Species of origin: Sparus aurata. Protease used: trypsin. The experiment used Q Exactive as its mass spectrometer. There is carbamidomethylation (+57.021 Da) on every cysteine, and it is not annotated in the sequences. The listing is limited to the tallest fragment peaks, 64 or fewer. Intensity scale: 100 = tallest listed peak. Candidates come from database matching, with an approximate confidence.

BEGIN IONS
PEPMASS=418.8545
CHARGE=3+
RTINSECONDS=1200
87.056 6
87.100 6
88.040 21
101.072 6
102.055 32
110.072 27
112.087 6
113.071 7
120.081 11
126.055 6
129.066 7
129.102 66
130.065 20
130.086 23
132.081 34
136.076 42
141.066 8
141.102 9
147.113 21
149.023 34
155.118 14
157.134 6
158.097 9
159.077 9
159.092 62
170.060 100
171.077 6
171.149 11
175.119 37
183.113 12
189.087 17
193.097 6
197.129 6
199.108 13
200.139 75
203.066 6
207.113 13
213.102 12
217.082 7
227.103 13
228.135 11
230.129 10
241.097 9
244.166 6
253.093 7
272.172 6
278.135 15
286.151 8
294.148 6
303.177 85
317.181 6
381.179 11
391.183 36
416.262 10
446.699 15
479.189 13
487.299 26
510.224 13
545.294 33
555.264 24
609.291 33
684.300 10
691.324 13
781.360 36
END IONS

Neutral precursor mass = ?
1253.542 Da, i.e. (m/z − 1.00728) × 3.

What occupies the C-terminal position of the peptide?
It is arginine (R).

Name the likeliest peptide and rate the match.
WASEPEHDQR (near certain)

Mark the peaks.
88.040: imm. D | 101.072: imm. Q | 102.055: imm. E | 110.072: imm. H | 112.087: imm. R-NH3 | 159.092: imm. W | 175.119: y1 | 230.129: a2 | 278.135: y4++ | 286.151: y2-NH3 | 303.177: y2 | 391.183: y6++ | 446.699: y7-H2O++ | 479.189: internal PEHD | 555.264: y4 | 684.300: y5 | 781.360: y6